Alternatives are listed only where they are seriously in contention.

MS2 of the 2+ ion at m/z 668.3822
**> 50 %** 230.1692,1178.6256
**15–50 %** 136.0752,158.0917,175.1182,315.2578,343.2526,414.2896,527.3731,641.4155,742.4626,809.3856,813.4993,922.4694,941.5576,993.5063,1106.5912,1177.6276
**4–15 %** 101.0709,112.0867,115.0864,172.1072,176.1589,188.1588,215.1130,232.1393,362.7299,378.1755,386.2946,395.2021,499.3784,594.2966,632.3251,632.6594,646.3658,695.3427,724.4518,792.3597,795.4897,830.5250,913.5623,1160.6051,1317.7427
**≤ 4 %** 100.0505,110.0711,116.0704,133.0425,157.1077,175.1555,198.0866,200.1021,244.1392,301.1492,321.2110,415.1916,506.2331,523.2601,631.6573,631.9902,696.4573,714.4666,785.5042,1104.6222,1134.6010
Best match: (tmt)-LAINTAQYGR
Assignment confidence: firm
Also possible: none
Calculated monoisotopic mass: 1334.7509 Da; Precursor error: -0.8 ppm; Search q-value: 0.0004; Source protein: Protein DD3-3 (NEMVEDRAFT_v1g237252, A7SGR6); Protein positions: 424-433; Organism: Nematostella vectensis; Precursor neutral mass: 1334.750 Da; Order taken from the database: none
Assigned peaks: 175.1182 -> y1 +R, 232.1393 -> y2 +G, 395.2021 -> y3 +Y, 523.2601 -> y4 +Q, 594.2966 -> y5 +A, 695.3427 -> y6 +T, 809.3856 -> y7 +N, 922.4694 -> y8 +I, 993.5063 -> y9 +A, 343.2526 -> b1 +(tmt)-L, 414.2896 -> b2 +A, 527.3731 -> b3 +I, 641.4155 -> b4 +N, 742.4626 -> b5 +T, 813.4993 -> b6 +A, 941.5576 -> b7 +Q, 1104.6222 -> b8 +Y, 157.1077 -> y1-H2O, 158.0917 -> y1-NH3, 215.1130 -> y2-NH3, 378.1755 -> y3-NH3, 506.2331 -> y4-NH3, 792.3597 -> y7-NH3, 724.4518 -> b5-H2O, 795.4897 -> b6-H2O, 315.2578 -> a1, 386.2946 -> a2, 499.3784 -> a3, 714.4666 -> a5, 785.5042 -> a6, 913.5623 -> a7, 172.1072 -> internal AQ-CO, 200.1021 -> internal AQ, 301.1492 -> internal TAQ, 415.1916 -> internal NTAQ, 101.0709 -> immonium Q, 112.0867 -> immonium R-NH3, 136.0752 -> immonium Y, 230.1692 -> cleaved tag

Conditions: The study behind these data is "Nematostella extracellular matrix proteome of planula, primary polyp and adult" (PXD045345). Taxonomy: Nematostella vectensis. Sample conditions: material: decellularized mesoglea (extracellular matrix). Proteolytic enzyme: trypsin. What were the spectra measured on? Q Exactive.